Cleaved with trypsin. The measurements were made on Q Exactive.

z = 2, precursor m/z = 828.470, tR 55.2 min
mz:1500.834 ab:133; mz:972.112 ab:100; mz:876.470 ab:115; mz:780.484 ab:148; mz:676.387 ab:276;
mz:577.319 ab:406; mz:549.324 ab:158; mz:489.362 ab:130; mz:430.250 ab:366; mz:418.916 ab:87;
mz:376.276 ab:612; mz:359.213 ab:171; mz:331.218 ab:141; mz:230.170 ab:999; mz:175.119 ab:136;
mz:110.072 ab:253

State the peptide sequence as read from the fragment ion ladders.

A precursor at m/z 828.470 with charge 2+ means a neutral mass of 1654.925 Da.

Here is the y series, read from the C-terminus and starting from water plus a proton (19.018):
y1 376.276: +357.258 = K(+229.16)
y2 489.362: +113.086 = L/I
y4 780.484: +291.122 = a mass that would fit Q + Y
Taking the last y ion from MH+ leaves 875.45 = an unassigned stretch

In the b series, reading runs from the N-terminus and begins at a proton (1.007):
b1 359.213: +358.206 = E with the terminal +229.16
b2 430.250: +71.037 = A
b3 577.319: +147.069 = F
b4 676.387: +99.068 = V
b6 876.470: +200.083 = a mass that would fit A + E

Putting the steps together: (+229.16)-EAFV{200.083}{291.122}LK(+229.16). This is not a full sequence. Mass does not tell L from I, so L stands for either.

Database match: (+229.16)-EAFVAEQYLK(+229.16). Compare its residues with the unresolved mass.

- AE: calculated 200.080, observed 200.083
- QY: calculated 291.122, observed 291.122
Whole peptide: calculated 1654.934 Da, measured 1654.925.

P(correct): 99%
Labelled peaks: 376.276 is y1, 489.362 is y2, 780.484 is y4, 359.213 is b1, 430.250 is b2, 577.319 is b3, 676.387 is b4, 876.470 is b6, 331.218 is a1, 549.324 is a3, 230.170 is tag ion